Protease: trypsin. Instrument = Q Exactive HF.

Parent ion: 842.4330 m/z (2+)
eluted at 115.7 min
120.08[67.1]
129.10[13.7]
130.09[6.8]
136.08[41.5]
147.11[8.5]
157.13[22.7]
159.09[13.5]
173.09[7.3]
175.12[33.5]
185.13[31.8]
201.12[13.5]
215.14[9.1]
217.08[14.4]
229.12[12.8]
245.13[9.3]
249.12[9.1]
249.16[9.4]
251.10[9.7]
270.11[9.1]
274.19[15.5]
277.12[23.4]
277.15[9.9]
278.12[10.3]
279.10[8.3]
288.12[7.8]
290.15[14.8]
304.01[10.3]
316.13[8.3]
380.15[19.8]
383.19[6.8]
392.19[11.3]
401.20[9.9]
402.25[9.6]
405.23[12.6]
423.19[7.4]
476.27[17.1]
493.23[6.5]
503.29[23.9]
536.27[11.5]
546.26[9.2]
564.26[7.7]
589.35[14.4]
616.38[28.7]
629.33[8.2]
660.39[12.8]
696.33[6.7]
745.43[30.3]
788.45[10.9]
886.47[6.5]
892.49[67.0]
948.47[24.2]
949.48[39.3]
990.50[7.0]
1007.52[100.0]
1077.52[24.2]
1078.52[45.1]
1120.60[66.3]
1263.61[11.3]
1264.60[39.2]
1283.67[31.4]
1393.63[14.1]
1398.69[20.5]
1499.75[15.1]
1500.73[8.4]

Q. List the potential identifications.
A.
1. LATDYLDFELTQVR (confident)

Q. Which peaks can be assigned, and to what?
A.
175.12  y1 +R
274.19  y2 +V
402.25  y3 +Q
503.29  y4 +T
616.38  y5 +L
745.43  y6 +E
892.49  y7 +F
1007.52  y8 +D
1120.60  y9 +L
1283.67  y10 +Y
1398.69  y11 +D
1499.75  y12 +T
185.13  b2 +LA
401.20  b4 +TD
564.26  b5 +Y
990.50  y8-NH3
383.19  b4-H2O
546.26  b5-H2O
157.13  a2
536.27  a5
173.09  int. AT
201.12  int. LD-CO
215.14  int. LT
217.08  int. TD
229.12  int. LD
249.12  int. FE-CO
249.16  int. YL-CO
251.10  int. DY-CO
270.11  int. ATD-H2O
277.12  int. FE
277.15  int. YL
279.10  int. DY
288.12  int. ATD
380.15  int. TDY
493.23  int. TDYL
120.08  immonium F
136.08  immonium Y
Likely co-fragmented peptide: AAFEWEC[+57.0215]QALAMVR (2+), giving b3 290.15, y3 405.23, y4 476.27, y5 589.35, y6 660.39, y7 788.45, y8 948.47, y9 1077.52